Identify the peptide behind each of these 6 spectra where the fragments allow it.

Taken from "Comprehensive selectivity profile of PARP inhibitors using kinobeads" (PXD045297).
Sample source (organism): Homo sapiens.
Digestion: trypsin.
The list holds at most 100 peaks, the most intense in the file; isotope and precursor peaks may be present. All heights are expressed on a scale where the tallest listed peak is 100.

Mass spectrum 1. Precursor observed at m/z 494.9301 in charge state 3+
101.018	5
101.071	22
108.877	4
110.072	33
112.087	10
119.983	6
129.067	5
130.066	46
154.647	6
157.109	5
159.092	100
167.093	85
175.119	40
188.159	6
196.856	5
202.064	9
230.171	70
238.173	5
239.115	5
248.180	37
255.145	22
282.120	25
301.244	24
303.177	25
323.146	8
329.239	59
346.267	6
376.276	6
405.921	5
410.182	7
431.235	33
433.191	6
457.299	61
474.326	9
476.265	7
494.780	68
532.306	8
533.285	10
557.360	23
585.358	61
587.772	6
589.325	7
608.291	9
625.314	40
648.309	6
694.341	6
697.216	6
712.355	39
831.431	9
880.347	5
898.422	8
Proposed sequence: (tmt)-VQQWSH(cam)QQR
Reliability: fairly high
Chemical formula: C61[13C]4H100N21[15N]O18 | Backbone bonds with an ion: 8 of 8 | Protein match: Breakpoint cluster region protein (BCR, P11274) | Taxon: Homo sapiens
Annotation: 159.092 Imm-W, 230.171 tag ion, 457.299 b2, 585.358 b3, 329.239 b1, 175.119 y1, 625.314 y4, 712.355 y5, 110.072 Imm-H, 431.235 y3, 282.120 internal-SH(cam), 303.177 y2, 301.244 a1, 557.360 a3, 101.071 Imm-Q, 112.087 Imm-R-NH3, 608.291 y4-NH3, 323.146 internal-H(cam)Q, 898.422 y6, 694.341 y5-H2O, 157.109 y1-H2O

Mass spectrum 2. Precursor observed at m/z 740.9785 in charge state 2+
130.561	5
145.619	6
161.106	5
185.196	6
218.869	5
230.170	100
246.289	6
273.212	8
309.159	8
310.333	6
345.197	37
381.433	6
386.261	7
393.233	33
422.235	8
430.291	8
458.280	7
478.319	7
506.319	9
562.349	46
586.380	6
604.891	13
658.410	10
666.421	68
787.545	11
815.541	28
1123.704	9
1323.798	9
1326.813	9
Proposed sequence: (tmt)-DLK(tmt)PPNLLL
Reliability: fairly high
Chemical formula: C64[13C]8H123N13[15N]2O17 | Backbone bonds with an ion: 4 of 8 | Protein match: Mitogen-activated protein kinase kinase kinase 7 (MAP3K7, O43318) | Taxon: Homo sapiens
Annotation: 230.170 tag ion, 666.421 y6, 562.349 b6++, 345.197 b1, 815.541 b3, 787.545 a3, 1123.704 b6, 309.159 internal-PPN, 430.291 a2, 458.280 b2

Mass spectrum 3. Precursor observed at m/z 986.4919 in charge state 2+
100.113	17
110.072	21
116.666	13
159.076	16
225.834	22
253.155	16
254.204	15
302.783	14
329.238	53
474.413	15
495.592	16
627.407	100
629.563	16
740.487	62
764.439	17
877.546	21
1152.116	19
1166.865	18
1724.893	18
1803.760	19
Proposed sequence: (tmt)-VLGQLHGGPSSC(cam)SATGTN
Reliability: low
Annotation: 627.407 b4, 740.487 b5, 329.238 b1, 877.546 b6, 110.072 Imm-H, 159.076 internal-SA

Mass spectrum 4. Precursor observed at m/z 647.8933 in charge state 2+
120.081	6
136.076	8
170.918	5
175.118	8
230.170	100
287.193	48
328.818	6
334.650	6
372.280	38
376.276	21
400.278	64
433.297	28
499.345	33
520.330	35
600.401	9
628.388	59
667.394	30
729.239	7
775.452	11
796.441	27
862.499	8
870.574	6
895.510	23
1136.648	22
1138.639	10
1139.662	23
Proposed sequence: (tmt)-GIVEFSGK(tmt)
Reliability: high
Chemical formula: C54[13C]8H101N11[15N]2O16 | Backbone bonds with an ion: 7 of 7 | Protein match: Non-POU domain-containing octamer-binding protein (NONO, Q15233) | Taxon: Homo sapiens
Annotation: 230.170 tag ion, 400.278 b2, 628.388 b4, 287.193 b1, 372.280 a2, 520.330 y3, 499.345 b3, 667.394 y4, 433.297 y2, 796.441 y5, 895.510 y6, 376.276 y1, 775.452 b5, 120.081 Imm-F

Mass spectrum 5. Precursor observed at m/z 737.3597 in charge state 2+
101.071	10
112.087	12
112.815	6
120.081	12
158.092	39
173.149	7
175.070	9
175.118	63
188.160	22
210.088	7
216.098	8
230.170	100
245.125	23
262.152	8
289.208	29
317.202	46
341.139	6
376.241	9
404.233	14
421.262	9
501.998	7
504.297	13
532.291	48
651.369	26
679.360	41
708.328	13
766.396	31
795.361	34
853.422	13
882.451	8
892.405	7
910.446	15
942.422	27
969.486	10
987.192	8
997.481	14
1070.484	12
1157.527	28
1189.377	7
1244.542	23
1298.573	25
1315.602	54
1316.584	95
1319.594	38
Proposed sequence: (tmt)-SSQFSSGSQSSR
Reliability: high
Chemical formula: C56[13C]4H97N18[15N]O24 | Backbone bonds with an ion: 10 of 11 | Protein match: Keratin, type I cytoskeletal 14 (KRT14, P02533) | Taxon: Homo sapiens
Annotation: 230.170 tag ion, 175.118 y1, 532.291 b3, 317.202 b1, 679.360 b4, 158.092 y1-NH3, 795.361 y8, 766.396 b5, 289.208 a1, 1157.527 y11, 942.422 y9, 651.369 a4, 245.125 y2-NH3, 910.446 b7, 997.481 b8, 404.233 b2, 708.328 y7, 504.297 a3, 853.422 b6, 1070.484 y10, 112.087 Imm-R-NH3, 120.081 Imm-F, 101.071 Imm-Q, 969.486 a8, 175.070 internal-SS, 376.241 a2, 882.451 a7, 216.098 internal-SQ, 262.152 y2

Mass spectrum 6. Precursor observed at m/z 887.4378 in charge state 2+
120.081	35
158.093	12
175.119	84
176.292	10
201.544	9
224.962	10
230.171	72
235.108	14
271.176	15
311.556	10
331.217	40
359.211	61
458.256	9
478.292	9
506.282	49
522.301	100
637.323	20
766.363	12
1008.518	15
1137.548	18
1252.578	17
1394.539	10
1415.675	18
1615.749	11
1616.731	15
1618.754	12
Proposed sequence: (tmt)-EFMENGSLDSFLR
Reliability: high
Chemical formula: C75[13C]4H121N18[15N]O25S | Backbone bonds with an ion: 7 of 12 | Protein match: Ephrin type-B receptor 2 (EPHB2, P29323) | Taxon: Homo sapiens
Annotation: 522.301 y4, 175.119 y1, 230.171 tag ion, 359.211 b1, 506.282 b2, 331.217 a1, 120.081 Imm-F, 637.323 b3, 1415.675 y12, 1137.548 b8, 1252.578 b9, 271.176 y2-NH3, 1008.518 y9, 235.108 internal-SF, 766.363 b4, 158.093 y1-NH3, 478.292 a2